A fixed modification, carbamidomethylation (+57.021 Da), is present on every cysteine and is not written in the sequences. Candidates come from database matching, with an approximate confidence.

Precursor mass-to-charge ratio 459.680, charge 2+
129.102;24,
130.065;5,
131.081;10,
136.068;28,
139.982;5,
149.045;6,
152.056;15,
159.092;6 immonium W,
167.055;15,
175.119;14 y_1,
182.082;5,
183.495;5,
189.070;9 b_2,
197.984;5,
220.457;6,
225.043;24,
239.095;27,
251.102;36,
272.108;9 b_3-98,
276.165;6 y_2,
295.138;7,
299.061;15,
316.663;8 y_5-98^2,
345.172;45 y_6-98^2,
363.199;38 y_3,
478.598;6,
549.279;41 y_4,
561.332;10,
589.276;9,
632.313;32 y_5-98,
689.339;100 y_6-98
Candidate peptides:
#1 MGT(ph)WSTR (99%)
Modified residues: phosphorylation on T3
Intensity explained: 54%
Bonds covered: 5 of 6
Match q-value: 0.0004
Protein match: B-lymphocyte antigen CD19 (CD19, P15391)
Position in protein: 550-556
Organism: Homo sapiens
Order not shown by the fragments: M1-G2

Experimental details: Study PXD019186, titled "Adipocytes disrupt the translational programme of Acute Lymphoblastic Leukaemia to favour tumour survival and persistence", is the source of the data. In terms of species, the sample is from Homo sapiens. The study asks how bone marrow adipocytes change the signalling of acute lymphoblastic leukaemia cells. Nalm-6 cells were co-cultured with 3T3-L1 adipocytes or pre-adipocytes for 24 or 72 h, then profiled by label-free phosphoproteomics. There were two biological replicates per condition, each injected twice. enzyme=trypsin. Instrument: Q Exactive.